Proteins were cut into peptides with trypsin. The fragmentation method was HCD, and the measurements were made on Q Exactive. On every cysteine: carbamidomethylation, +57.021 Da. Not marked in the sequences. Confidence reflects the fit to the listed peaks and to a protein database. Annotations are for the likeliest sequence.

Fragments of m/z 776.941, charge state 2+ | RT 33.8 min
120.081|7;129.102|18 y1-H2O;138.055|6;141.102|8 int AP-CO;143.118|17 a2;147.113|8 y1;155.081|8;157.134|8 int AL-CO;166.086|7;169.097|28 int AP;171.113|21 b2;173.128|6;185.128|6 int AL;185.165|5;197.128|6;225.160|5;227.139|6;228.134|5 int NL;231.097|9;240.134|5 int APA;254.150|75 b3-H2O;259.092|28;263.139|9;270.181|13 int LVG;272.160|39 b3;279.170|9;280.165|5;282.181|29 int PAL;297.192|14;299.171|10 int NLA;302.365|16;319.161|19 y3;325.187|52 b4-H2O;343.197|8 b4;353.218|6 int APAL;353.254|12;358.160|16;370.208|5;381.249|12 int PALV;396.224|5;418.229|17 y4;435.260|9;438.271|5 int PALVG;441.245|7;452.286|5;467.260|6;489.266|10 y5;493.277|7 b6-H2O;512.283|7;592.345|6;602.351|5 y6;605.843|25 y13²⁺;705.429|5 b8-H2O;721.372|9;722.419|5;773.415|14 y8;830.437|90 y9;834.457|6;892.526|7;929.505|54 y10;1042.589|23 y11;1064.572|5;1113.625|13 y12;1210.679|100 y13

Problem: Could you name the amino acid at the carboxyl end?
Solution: Lysine, i.e. K.

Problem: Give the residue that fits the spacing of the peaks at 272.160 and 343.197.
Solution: For a gap of 71.037, the match is alanine (A), with residue mass 71.037.

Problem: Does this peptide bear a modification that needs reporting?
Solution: No.

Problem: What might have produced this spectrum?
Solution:
1) GLTAPALVGGNLAVGDK	99%